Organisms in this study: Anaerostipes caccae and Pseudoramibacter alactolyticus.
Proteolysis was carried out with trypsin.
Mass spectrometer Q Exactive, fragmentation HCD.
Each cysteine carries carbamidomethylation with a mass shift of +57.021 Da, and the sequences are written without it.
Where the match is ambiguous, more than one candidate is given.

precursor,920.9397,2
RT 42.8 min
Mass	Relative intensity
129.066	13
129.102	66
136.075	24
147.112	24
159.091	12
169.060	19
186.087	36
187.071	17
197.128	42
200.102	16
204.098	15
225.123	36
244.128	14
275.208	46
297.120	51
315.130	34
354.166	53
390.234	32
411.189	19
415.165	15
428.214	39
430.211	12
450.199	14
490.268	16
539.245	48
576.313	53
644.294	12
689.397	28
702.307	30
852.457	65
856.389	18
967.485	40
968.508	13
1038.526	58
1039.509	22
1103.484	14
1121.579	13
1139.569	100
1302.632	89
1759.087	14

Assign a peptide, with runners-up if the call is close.
[-17.0265]-QIEGQYTADYLWDKK
Reliability: high, 99%
Runners-up: none found

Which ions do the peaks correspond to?
1139.569 [y9] | 1302.632 [y10] | 129.102 [y1-H2O] | 852.457 [y6] | 1038.526 [y8] | 576.313 [y4] | 354.166 [b3] | 297.120 [internal EGQ-H2O] | 539.245 [b5] | 275.208 [y2] | 197.128 [a2] | 967.485 [y7] | 428.214 [internal IEGQ] | 225.123 [b2] | 186.087 [internal GQ] | 315.130 [internal EGQ] | 390.234 [y3] | 702.307 [b6] | 689.397 [y5] | 147.112 [y1] | 136.075 [immonium Y] | 169.060 [internal EG-H2O] | 411.189 [b4] | 856.389 [b8-H2O] | 187.071 [internal EG] | 450.199 [internal GQYT] | 244.128 [internal DK] | 430.211 [internal WDK] | 159.091 [immonium W]

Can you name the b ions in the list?
b2, b3, b4, b5 and b6.

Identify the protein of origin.
fructose-bisphosphate aldolase (HMP0721_2278, E6MJU3, Pseudoramibacter alactolyticus), residues 81 to 95.

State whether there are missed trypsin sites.
1, after K14.

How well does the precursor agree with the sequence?
Theory gives m/z 920.9412; the error is then -1.7 ppm.